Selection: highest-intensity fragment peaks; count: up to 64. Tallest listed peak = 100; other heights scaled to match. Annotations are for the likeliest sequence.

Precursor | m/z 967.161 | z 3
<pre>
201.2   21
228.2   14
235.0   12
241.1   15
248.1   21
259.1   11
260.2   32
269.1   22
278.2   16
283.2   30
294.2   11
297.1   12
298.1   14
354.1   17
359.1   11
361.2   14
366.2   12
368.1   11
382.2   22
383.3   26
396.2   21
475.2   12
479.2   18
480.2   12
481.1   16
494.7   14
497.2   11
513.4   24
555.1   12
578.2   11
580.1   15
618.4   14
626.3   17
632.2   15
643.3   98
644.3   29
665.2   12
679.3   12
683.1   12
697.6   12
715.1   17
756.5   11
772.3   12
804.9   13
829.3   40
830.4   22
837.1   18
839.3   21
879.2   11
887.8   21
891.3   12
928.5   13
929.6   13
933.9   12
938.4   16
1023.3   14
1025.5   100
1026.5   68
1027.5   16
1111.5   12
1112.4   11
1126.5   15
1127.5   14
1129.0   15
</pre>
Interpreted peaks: 1025.5 y10; 643.3 y6; 1026.5 y10+i; 829.3 y8; 644.3 y6+i; 513.4 y10²⁺; 830.4 y8+i; 248.1 y2; 278.2 b3-H2O; 1126.5 y11; 1129.0 b21²⁺; 580.1 b6; 361.2 y3; 928.5 y9; 475.2 y4; 679.3 b7; 772.3 y7; 1111.5 y20²⁺; 683.1 b13²⁺; 756.5 b14²⁺
Call: TPPGNIVHTGDFKFDFTPVGEPANLTK
Posterior probability: 99%
Modified residues: none | Chemical formula: C133H199N33O40 | Bond coverage: 13 of 26 | Source protein: Ribonuclease J1 (rnjA, Q45493) | Order not fixed by the main ion series: T1-I6, H8-K13, D15-F16, P22-A23, T26-K27

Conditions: The sample material stems from Bacillus subtilis subsp. subtilis NCIB 3610 = ATCC 6051 = DSM 10. The sample: strain: NCIB 3610; material: pellicle biofilm cells; time: 28 h. The digesting enzyme was trypsin. Fragmentation type: HCD. Low-resolution MS/MS; allow 0.5 m/z on fragment masses.